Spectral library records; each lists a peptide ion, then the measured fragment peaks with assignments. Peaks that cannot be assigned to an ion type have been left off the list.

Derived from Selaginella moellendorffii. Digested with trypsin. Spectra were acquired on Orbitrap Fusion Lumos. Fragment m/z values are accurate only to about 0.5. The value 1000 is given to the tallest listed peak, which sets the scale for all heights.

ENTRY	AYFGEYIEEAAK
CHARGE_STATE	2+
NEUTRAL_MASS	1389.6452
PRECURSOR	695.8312
#ProductMz	Int.	ion
547.5	172	y5
579.1	668	y10^2
660.7	269	y6
686.8	1000	p-H2O^2
823.6	338	y7
844.6	151	b7
952.7	144	y8
1009.7	441	y9
1010.7	185	y9 iso1
1102.8	181	b9
1156.9	537	y10
1157.8	189	y10 iso1
1244.8	119	b11
//
Est. probability: 0.99

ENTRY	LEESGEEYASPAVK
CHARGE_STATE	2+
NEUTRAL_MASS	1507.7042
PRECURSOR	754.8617
#ProductMz	Int.	ion
414.4	339	y4
501.5	512	y5
572.4	460	y6
573.4	140	y6 iso1
634.1	390	y12^2
645.3	177	b6
735.6	581	y7
745.9	1000	p-H2O^2
774.6	153	b7
864.7	478	y8
865.6	200	y8 iso1
937.7	220	b8
993.7	360	y9
994.7	232	y9 iso1
1008.7	499	b9
1050.8	328	y10
1051.8	230	y10 iso1
1077.7	146	b10-H2O
1095.7	385	b10
1096.7	133	b10 iso1
1137.8	420	y11
1138.9	139	y11 iso1
1266.9	419	y12
1267.9	125	y12 iso1
1363.0	231	b13
//
Est. probability: 0.99

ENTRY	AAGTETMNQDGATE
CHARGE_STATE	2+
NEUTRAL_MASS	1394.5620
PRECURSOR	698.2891
#ProductMz	Int.	ion
249.2	53	y2
430.4	54	b5
662.5	177	b7
689.6	1000	p-H2O^2
734.5	106	y7
865.5	65	y8
904.7	73	b9
966.7	101	y9
967.6	56	y9 iso1
1019.7	58	b10
1147.8	315	b12
1148.6	81	b12 iso1
1248.8	104	b13
//
Est. probability: 0.99

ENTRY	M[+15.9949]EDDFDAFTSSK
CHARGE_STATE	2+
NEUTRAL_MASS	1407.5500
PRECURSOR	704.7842
#ProductMz	Int.	ion
569.5	569	y5
631.5	497	y11^2
640.5	550	y6
654.5	703	b5
751.5	528	b6-H2O
755.6	606	y7
902.7	481	y8
1017.7	951	y9
1132.8	1000	y10
1133.8	588	y10 iso1
//
Est. probability: 0.99